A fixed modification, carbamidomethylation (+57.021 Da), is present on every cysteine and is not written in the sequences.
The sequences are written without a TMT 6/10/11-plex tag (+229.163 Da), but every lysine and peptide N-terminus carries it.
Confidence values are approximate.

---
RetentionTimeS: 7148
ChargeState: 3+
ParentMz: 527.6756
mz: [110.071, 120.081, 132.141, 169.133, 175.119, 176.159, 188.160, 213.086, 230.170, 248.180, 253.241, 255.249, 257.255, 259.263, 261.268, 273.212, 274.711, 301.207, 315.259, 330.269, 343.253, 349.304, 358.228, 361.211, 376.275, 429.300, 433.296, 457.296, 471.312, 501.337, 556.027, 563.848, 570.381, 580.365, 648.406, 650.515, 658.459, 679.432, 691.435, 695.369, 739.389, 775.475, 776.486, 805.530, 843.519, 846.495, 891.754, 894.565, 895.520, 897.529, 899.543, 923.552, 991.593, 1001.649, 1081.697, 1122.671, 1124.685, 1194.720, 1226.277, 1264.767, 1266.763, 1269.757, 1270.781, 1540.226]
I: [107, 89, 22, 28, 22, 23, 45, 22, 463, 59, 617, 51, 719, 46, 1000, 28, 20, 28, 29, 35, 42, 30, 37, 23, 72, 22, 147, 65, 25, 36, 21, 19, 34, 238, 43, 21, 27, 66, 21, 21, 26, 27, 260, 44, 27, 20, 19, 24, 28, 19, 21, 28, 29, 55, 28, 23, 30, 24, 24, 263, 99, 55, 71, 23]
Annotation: 376.275 (y1), 433.296 (y2), 580.365 (y3), 679.432 (y4), 776.486 (y5), 923.552 (y6), 301.207 (b1), 658.459 (b2), 805.530 (b3), 1001.649 (b5), 273.212 (a1), 120.081 (imm. F), 230.170 (whole tag)
Peptide: AKFPVFGK - 99%
Modifications: only the fixed ones
Molecular formula: C69[13C]12H128N13[15N]3O15
Error: -0.6 ppm
Explained intensity: 27%
Bond coverage: 7 of 7
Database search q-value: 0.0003
From protein: Glutathione peroxidase (MGAL_10B036221, A0A8B6CXK4)
Organism: Mytilus galloprovincialis
Residues whose order the peaks leave open: none

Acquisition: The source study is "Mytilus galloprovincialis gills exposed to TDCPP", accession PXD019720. The sample analysed here came from Mytilus galloprovincialis. Experimental condition: run type: fraction series; material: gills; mixed conditions: control, solvent control (acetone) and TDCPP 10 µg/L at 7 and 28 days; extract: high pH reversed-phase peptide fraction; fraction: fraction 8. Proteins were cut into peptides with trypsin. The instrument was LTQ Orbitrap Elite.